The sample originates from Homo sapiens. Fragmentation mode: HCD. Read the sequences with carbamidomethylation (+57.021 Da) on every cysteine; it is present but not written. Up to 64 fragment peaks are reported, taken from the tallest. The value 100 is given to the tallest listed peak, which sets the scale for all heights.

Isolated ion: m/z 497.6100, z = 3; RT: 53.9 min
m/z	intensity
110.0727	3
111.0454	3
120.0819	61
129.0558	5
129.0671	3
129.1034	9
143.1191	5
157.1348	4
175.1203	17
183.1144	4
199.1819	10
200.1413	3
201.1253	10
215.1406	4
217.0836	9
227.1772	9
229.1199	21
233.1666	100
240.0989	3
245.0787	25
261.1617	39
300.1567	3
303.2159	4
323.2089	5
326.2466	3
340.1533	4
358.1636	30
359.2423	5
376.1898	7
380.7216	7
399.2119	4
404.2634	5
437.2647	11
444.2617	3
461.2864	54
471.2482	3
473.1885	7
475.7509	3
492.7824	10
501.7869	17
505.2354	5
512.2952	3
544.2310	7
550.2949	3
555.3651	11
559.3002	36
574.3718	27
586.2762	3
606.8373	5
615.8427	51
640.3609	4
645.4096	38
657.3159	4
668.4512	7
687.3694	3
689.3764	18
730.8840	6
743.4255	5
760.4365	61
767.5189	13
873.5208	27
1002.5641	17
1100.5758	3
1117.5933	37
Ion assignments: 120.0819 = imm F, 175.1203 = y(1)+, 201.1253 = int(ID-CO), 217.0836 = int(DE-CO), 229.1199 = int(ID), 233.1666 = a(2)+, 245.0787 = int(DE), 261.1617 = b(2)+, 300.1567 = int(LDA), 303.2159 = y(2)+, 323.2089 = y(6)++, 340.1533 = int(IDE-H2O), 358.1636 = int(IDE), 376.1898 = int(FID), 380.7216 = y(7)++, 404.2634 = y(3)+, 437.2647 = y(8)++, 444.2617 = y(4)-NH3+, 461.2864 = y(4)+, 471.2482 = int(IDEL), 473.1885 = int(DELD), 492.7824 = y(9)-H2O++, 501.7869 = y(9)++, 505.2354 = int(FIDE), 550.2949 = y(10)-H2O++, 559.3002 = y(10)++, 574.3718 = y(5)+, 606.8373 = y(11)-H2O++, 615.8427 = y(11)++, 645.4096 = y(6)+, 689.3764 = y(12)++, 760.4365 = y(7)+, 873.5208 = y(8)+, 1002.5641 = y(9)+, 1100.5758 = y(10)-NH3+, 1117.5933 = y(10)+
Sequence: IFIDELDAIGTKR
Match confidence: 90%
Modifications: none; Formula: C67H111N17O21; Matched intensity: 84%; Species: Homo sapiens; Precursor neutral mass: 1489.808 Da; Order not shown by the fragments: none